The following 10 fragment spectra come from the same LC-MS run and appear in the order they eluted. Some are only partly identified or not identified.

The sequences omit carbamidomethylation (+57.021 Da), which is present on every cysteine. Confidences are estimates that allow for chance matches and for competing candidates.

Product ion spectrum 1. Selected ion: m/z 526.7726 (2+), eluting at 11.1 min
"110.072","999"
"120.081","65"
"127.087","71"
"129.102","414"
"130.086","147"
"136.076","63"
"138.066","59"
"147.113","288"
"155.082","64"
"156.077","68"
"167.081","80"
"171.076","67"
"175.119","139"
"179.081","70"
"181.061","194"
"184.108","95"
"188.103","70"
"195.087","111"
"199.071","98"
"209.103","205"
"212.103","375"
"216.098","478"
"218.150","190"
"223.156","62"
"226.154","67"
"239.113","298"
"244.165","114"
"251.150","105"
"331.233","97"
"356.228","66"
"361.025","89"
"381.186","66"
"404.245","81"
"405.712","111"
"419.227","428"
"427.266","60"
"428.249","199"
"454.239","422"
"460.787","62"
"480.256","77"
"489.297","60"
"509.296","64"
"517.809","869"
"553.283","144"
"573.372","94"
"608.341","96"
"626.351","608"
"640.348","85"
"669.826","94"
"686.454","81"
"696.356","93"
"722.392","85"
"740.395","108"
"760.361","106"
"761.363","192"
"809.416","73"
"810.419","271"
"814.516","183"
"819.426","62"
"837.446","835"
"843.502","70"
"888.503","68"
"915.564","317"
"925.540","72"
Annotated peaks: y1 = 147.113 | y2 = 244.165 | y4 = 428.249 | y6 = 626.351 | y7 = 740.395 | y8 = 837.446 | y8++ = 419.227 | b2 = 216.098 | y1-H2O = 129.102 | y1-NH3 = 130.086 | y2-H2O = 226.154 | y6-H2O = 608.341 | b2-NH3 = 199.071 | a2 = 188.103
Top hit: SQPNPTPSPK
Confidence in the match: 99%

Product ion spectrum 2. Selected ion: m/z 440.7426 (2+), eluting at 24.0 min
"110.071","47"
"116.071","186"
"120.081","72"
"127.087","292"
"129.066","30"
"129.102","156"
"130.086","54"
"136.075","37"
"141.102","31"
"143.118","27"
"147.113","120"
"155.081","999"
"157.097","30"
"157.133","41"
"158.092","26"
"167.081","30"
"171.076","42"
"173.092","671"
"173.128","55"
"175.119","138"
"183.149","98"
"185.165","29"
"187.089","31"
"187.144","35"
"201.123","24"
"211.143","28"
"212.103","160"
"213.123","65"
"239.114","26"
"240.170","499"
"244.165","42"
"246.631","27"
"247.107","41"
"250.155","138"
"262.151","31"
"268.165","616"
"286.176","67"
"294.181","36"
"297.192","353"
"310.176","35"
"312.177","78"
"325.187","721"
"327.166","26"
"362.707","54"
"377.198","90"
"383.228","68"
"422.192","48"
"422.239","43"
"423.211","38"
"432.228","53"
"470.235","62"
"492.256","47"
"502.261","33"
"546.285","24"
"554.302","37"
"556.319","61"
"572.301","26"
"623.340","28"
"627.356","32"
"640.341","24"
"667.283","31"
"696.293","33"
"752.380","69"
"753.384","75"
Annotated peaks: y1 = 147.113 | y2 = 294.181 | y5 = 623.340 | y5++ = 312.177 | y6 = 752.380 | y1-H2O = 129.102 | y1-NH3 = 130.086 | prec-NH3++ = 432.228 | imm. F = 120.081
Top hit: KEDLTFK
Confidence in the match: 85%

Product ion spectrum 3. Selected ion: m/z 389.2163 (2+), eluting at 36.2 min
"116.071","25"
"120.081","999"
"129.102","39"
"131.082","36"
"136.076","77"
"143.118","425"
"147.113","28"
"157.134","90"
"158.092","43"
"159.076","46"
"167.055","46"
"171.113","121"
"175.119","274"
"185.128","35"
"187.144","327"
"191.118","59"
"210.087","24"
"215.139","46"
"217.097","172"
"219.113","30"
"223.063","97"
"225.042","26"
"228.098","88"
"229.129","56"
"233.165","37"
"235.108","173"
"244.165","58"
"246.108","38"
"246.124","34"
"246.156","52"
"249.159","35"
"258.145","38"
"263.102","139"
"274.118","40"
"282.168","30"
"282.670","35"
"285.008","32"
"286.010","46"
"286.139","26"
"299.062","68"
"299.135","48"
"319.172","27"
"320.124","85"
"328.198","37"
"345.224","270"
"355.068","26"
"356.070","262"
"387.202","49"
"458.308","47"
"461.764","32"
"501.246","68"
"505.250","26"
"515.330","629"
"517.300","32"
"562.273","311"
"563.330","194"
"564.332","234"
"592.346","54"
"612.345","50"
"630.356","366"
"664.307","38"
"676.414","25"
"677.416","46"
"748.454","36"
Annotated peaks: y1 = 175.119 | y2 = 246.156 | y3 = 345.224 | y4 = 458.308 | y5 = 515.330 | y6 = 630.356 | b2 = 263.102 | b3 = 320.124 | y1-NH3 = 158.092 | y2-NH3 = 229.129 | y3-NH3 = 328.198 | y6-H2O = 612.345 | a2 = 235.108 | internal GI-CO = 143.118 | internal GI = 171.113 | internal DGI = 286.139 | imm. F = 120.081
Top hit: FDGIVAR
Confidence in the match: 99%

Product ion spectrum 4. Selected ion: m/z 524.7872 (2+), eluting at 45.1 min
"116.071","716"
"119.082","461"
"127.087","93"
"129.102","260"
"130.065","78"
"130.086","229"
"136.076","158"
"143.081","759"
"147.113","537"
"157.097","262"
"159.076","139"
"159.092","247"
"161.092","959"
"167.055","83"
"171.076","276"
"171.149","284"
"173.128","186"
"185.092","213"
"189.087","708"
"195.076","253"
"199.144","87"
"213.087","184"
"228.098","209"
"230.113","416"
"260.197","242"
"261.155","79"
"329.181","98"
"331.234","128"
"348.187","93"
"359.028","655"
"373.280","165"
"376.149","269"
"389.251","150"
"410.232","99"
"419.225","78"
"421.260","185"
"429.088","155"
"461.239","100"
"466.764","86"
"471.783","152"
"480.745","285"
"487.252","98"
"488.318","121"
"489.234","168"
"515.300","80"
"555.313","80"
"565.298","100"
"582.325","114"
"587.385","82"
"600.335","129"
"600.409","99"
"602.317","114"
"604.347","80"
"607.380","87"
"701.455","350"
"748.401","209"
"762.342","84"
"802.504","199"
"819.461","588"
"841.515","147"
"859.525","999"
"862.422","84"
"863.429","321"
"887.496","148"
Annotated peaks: y1 = 147.113 | y3 = 331.234 | y5 = 607.380 | y7 = 819.461 | y7++ = 410.232 | b2 = 230.113 | y1-H2O = 129.102 | y1-NH3 = 130.086 | b2-NH3 = 213.087 | imm. Y = 136.076
Top hit: TQPDYILAK
Confidence in the match: 90%
Likely also present: STGTTNLLIK, 2+, precursor 524.31. Ions: b2 = 189.087 | y2 = 260.197 | y3 = 373.280 | y5 = 600.409 | y6 = 701.455 | y7 = 802.504 | y8 = 859.525

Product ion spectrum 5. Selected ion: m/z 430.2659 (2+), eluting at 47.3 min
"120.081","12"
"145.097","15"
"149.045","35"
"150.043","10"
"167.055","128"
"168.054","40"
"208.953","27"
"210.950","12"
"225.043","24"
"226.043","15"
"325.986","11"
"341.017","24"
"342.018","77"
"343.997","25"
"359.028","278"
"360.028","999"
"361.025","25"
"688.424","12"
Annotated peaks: nothing assigned
Top hit: SAVSAALLK
Confidence in the match: 60%

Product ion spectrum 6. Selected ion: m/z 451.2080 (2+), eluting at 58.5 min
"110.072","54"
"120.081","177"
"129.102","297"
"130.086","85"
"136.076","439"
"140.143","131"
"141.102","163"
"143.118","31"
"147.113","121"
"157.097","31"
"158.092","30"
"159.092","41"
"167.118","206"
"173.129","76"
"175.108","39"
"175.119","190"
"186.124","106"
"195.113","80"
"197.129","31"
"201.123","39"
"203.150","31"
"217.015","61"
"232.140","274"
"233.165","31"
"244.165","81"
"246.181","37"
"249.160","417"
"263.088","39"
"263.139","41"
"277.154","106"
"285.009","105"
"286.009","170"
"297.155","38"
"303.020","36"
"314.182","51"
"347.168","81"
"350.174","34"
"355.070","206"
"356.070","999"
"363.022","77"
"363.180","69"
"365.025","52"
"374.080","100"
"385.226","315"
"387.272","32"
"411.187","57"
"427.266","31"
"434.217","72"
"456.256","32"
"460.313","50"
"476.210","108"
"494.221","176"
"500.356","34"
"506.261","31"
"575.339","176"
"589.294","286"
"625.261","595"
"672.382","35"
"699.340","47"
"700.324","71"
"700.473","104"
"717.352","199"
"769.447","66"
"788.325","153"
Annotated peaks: y1 = 175.119 | y2 = 232.140 | y3 = 363.180 | y4 = 494.221 | y5 = 625.261 | y6 = 788.325 | b2 = 277.154 | y1-NH3 = 158.092 | y4-H2O = 476.210 | a2 = 249.160 | imm. Y = 136.076
Top hit: LYMMMGR
Confidence in the match: 99%

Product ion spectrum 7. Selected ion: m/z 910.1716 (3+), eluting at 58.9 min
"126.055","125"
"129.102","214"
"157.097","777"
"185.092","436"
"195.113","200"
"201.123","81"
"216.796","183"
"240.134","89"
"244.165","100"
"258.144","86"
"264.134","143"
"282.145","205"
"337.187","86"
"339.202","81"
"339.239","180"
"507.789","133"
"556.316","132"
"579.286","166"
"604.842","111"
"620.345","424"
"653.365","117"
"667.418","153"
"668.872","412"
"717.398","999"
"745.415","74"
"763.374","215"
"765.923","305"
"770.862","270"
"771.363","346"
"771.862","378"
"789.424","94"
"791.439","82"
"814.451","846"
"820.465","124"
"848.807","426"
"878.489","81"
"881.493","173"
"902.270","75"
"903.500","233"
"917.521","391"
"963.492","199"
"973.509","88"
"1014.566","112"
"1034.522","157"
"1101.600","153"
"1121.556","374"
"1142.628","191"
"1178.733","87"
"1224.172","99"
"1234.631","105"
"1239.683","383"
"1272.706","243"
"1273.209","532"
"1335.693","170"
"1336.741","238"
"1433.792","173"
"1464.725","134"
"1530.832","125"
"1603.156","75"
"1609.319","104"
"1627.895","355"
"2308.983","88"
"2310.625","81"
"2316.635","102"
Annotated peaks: y9 = 903.500 | y12 = 1142.628 | y13 = 1239.683 | y13++ = 620.345 | y14 = 1336.741 | y14++ = 668.872 | y15 = 1433.792 | y15++ = 717.398 | y16 = 1530.832 | y16++ = 765.923 | y17 = 1627.895 | y17++ = 814.451 | y25++ = 1224.172 | y26++ = 1272.706 | y26+++ = 848.807 | b2 = 185.092 | b3 = 282.145 | b8 = 763.374 | b10 = 973.509 | b11 = 1101.600 | b15++ = 745.415 | y8-NH3 = 789.424 | b3-H2O = 264.134 | a2 = 157.097 | internal PP = 195.113 | internal PAA = 240.134 | internal PPAA = 337.187 | internal QPL = 339.202 | internal PLK = 339.239 | internal PPAANQ = 579.286 | y26++ iso1 = 1273.209
Top hit: SPPPAANQPLKPPPPPPAAPATPPAPPR
Confidence in the match: 90%

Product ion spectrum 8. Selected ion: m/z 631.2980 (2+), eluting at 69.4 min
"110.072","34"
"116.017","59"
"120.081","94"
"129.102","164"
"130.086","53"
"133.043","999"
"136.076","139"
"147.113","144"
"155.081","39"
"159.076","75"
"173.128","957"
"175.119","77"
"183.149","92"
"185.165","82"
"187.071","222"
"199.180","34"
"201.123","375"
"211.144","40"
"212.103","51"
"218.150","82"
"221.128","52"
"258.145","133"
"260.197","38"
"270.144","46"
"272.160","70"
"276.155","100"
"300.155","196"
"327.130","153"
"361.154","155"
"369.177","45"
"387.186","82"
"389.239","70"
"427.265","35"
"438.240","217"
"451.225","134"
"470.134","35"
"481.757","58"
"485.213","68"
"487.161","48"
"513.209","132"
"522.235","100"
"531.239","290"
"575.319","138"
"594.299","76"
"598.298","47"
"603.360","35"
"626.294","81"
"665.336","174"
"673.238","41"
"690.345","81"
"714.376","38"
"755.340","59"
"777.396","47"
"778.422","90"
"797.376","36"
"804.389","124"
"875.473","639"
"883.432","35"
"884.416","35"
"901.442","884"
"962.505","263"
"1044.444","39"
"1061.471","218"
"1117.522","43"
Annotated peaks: y1 = 147.113 | y2 = 276.155 | y3 = 389.239 | y4 = 575.319 | y5 = 690.345 | y6 = 804.389 | y7 = 901.442 | y7++ = 451.225 | y8 = 1061.471 | y8++ = 531.239 | b2 = 201.123 | b3 = 361.154 | y1-H2O = 129.102 | y1-NH3 = 130.086 | y2-H2O = 258.145 | y7-H2O = 883.432 | y7-NH3 = 884.416 | y8-NH3 = 1044.444 | y8-H2O++ = 522.235 | a2 = 173.128 | internal PN = 212.103 | internal PND = 327.130 | internal CPND = 487.161 | internal PNDW = 513.209 | internal PNDWI = 626.294 | internal PNDWIE = 755.340 | imm. C(cam) = 133.043
Top hit: SLCPNDWIEK
Confidence in the match: 99%
Likely also present: DALSPLANAYAR, 2+, precursor 631.33. Ions: y1 = 175.119 | b2 = 187.071 | b3 = 300.155 | b4 = 387.186 | y5 = 594.299 | y6 = 665.336 | y7 = 778.422 | y8 = 875.473 | y9 = 962.505

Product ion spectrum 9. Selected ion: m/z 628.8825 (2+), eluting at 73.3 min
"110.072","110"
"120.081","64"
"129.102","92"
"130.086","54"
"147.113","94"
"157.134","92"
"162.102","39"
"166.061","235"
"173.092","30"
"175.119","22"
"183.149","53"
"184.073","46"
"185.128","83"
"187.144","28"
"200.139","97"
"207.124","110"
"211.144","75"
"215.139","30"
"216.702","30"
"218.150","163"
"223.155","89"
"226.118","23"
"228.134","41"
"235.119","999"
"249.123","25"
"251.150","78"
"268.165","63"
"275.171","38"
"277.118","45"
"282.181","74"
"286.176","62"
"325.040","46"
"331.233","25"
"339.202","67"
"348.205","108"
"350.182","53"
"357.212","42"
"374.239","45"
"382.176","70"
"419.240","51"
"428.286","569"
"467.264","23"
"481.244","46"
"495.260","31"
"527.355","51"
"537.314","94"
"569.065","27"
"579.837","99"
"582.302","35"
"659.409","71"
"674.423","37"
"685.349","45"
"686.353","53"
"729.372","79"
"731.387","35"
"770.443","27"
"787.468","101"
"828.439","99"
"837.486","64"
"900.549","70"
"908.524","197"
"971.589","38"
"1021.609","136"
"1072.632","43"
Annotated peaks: y1 = 147.113 | y2 = 218.150 | y3 = 275.171 | y4 = 374.239 | y7 = 659.409 | y8 = 787.468 | y9 = 900.549 | y10 = 971.589 | y11 = 1072.632 | b2 = 185.128 | b3 = 286.176 | b4 = 357.212 | b8 = 770.443 | y1-H2O = 129.102 | y1-NH3 = 130.086 | y2-H2O = 200.139 | b3-H2O = 268.165 | b4-H2O = 339.202 | b11-H2O = 1021.609 | a2 = 157.134 | internal VGA = 228.134
Top hit: ALTAIQTAIVGAK
Confidence in the match: 99%

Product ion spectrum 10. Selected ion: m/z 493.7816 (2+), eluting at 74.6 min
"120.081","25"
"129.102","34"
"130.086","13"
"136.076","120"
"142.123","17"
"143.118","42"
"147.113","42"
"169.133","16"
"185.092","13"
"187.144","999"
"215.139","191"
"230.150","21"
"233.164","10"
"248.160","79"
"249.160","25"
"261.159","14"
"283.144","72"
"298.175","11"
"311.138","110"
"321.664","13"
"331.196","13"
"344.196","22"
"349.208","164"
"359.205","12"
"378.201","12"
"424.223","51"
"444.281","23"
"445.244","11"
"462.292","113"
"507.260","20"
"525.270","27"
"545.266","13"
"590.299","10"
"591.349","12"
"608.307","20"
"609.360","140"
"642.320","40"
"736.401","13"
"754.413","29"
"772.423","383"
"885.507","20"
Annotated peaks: y1 = 147.113 | y2 = 248.160 | y3 = 349.208 | y4 = 462.292 | y5 = 609.360 | y6 = 772.423 | y7 = 885.507 | b2 = 215.139 | b3 = 378.201 | b4 = 525.270 | y1-H2O = 129.102 | y1-NH3 = 130.086 | y2-H2O = 230.150 | y3-H2O = 331.196 | y4-H2O = 444.281 | y5-H2O = 591.349 | y6-H2O = 754.413 | b4-H2O = 507.260 | a2 = 187.144 | internal FL-CO = 233.164 | internal FL = 261.159 | internal YF-CO = 283.144 | internal YF = 311.138 | internal LYF = 424.223 | imm. F = 120.081 | imm. Y = 136.076
Top hit: TLYFLTTK
Confidence in the match: 99%

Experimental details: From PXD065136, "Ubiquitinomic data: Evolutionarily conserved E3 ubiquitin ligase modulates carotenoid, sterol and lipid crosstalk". The biological source of the sample is Phaffia rhodozyma. The sample: strain: CBS 6938; material: cells; time: 12 h culture; extract: K-ε-GG ubiquitin remnant peptide enrichment. The digest was prepared with trypsin. Which instrument and fragmentation? Q Exactive HF-X and HCD.